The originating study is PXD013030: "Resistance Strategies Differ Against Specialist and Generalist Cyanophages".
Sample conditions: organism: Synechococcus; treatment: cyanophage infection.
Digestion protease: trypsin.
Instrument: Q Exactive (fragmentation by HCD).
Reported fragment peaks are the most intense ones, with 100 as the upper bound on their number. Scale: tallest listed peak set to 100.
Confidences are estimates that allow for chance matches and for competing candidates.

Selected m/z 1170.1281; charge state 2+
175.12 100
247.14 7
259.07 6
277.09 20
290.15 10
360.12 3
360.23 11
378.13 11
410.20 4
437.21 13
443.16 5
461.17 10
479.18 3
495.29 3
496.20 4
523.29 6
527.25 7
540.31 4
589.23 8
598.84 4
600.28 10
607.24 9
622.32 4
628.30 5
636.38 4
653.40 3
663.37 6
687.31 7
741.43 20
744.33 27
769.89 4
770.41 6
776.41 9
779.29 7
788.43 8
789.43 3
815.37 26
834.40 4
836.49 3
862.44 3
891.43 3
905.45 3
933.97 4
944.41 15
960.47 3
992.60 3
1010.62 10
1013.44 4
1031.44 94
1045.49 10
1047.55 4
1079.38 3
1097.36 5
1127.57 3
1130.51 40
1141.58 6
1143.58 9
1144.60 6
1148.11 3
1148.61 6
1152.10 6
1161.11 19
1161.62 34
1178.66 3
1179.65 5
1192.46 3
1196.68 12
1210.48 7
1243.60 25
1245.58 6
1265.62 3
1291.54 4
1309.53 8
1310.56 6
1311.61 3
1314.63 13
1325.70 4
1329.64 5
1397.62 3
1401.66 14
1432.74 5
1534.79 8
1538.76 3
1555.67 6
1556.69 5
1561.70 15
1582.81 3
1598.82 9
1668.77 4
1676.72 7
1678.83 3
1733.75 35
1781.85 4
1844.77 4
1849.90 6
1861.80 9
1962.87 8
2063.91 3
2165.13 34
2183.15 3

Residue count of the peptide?
It has 21 residues.

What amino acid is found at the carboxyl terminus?
Arginine, i.e. R.

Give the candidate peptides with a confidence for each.
FVLIGSGNPEEGELRPQLLDR
Estimated probability: 0.99

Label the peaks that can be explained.
y(1) = 175.12, b(2) = 247.14, y(2) = 290.15, b(3) = 360.23, y(10)^2 = 598.84, y(11)^2 = 663.37, y(6) = 741.43, y(13)^2 = 776.41, b(8) = 788.43, y(16)^2 = 905.45, y(17)^2 = 933.97, y(8)-H2O = 992.60, y(8) = 1010.62, b(11) = 1143.58, prec-H2O^2 = 1161.11, prec-NH3^2 = 1161.62, y(10)-H2O = 1178.66, y(10)-NH3 = 1179.65, y(10) = 1196.68, b(13)-H2O = 1311.61, y(11) = 1325.70, b(13) = 1329.64, y(13)-NH3 = 1534.79, b(15) = 1598.82, b(16)-NH3 = 1678.83, y(17)-NH3 = 1849.90, b(20) = 2165.13
Probable co-eluting peptide: M(ox)ETTQGDC(cam)SALVSEAGSYFDR [z=2] - b(2) = 277.09, b(3) = 378.13, y(3) = 437.21, b(4) = 479.18, y(4) = 600.28, b(5) = 607.24, y(5) = 687.31, y(6) = 744.33, b(7) = 779.29, y(7) = 815.37, y(8) = 944.41, y(9) = 1031.44, y(10) = 1130.51, b(11) = 1210.48, y(11) = 1243.60, y(12) = 1314.63, y(13) = 1401.66, y(14) = 1561.70, y(15) = 1676.72, y(16) = 1733.75, y(17) = 1861.80, y(19) = 2063.91